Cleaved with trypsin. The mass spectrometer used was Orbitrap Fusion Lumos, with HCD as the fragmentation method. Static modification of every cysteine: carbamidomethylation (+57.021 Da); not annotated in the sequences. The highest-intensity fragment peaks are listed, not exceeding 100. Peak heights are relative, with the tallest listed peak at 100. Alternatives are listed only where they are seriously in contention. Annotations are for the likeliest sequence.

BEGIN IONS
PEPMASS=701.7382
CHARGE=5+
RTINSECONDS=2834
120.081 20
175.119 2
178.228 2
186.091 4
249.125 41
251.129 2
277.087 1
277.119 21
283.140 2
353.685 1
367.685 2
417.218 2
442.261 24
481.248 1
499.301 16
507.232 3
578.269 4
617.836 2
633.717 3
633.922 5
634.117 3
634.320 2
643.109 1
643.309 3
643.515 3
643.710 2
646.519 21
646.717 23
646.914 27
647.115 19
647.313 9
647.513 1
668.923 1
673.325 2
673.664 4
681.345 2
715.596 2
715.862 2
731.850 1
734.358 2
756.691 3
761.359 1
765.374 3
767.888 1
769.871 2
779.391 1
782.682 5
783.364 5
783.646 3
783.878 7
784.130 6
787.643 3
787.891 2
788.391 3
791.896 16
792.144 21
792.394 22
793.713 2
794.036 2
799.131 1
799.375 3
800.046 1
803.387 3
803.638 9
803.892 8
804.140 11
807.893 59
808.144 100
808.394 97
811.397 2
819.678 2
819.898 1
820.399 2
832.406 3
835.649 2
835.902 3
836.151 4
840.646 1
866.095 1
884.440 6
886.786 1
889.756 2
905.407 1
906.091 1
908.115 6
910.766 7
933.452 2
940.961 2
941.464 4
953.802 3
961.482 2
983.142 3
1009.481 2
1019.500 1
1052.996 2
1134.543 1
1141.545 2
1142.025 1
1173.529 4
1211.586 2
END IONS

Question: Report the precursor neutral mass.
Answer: 3503.655 Da. Working: subtract the proton mass 1.00728 from the m/z, then multiply by 5.

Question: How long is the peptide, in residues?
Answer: 30 residues.

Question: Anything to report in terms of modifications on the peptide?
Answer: Yes. To report: oxidation on M18.

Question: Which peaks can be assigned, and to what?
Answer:
175.119,y(1)
499.301,y(4)
442.261,y(7)^2+
617.836,y(10)^2+
819.898,y(13)^2+
940.961,y(15)^2+
1009.481,y(16)^2+
673.325,y(16)^3+
1052.996,y(17)^2+
1134.543,y(18)^2+
756.691,y(18)^3+
799.375,y(19)^3+
832.406,y(20)^3+
884.440,y(22)^3+
908.115,y(23)^3+
953.802,y(24)^3+
646.519,y(28)^5+
277.119,b(2)
811.397,y(13)-NH3^2+
249.125,a(2)
283.140,int PGQ
507.232,int PGQSH
578.269,int PGQSHA
120.081,Imm-F
646.717,y(28)^5+ isotope
646.914,y(28)^5+ 2nd isotope
647.115,y(28)^5+ 3rd isotope
673.664,y(16)^3+ isotope
820.399,y(13)^2+ isotope
941.464,y(15)^2+ isotope

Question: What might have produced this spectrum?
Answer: FEPGQSHAGVVQYSHNQM[+15.9949]QEHVDLRDPNIR (99%)